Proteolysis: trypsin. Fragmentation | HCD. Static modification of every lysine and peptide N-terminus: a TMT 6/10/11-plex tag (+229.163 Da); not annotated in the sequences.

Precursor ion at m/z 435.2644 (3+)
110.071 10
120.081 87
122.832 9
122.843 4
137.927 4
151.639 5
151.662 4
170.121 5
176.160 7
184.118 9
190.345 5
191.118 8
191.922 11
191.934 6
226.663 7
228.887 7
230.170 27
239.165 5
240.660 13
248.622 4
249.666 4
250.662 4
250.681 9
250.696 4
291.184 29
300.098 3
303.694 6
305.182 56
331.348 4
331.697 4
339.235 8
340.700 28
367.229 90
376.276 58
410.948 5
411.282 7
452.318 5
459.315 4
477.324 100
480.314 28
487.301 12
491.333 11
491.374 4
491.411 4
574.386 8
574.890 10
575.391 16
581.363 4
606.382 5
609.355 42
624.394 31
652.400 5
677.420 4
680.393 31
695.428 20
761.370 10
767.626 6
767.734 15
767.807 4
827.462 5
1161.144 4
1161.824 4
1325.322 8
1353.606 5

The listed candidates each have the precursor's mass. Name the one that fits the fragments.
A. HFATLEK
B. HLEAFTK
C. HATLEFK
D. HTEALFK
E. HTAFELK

Option B.

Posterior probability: 99%
Annotation:
ion	m/z
y2	477.324
b1	367.229
imm F	120.081
y1	376.276
b3++	305.182
b3	609.355
b4	680.393
y3	624.394
b2	480.314
b4++	340.700
cleaved tag	230.170
y4	695.428
b2++	240.660
imm H	110.071
b1++	184.118
a1	339.235
y3-H2O++	303.694
a2	452.318
y3-H2O	606.382
y2++	239.165
a4	652.400
b5	827.462
y2-H2O	459.315
y4-H2O	677.420
a3	581.363
b4-H2O++	331.697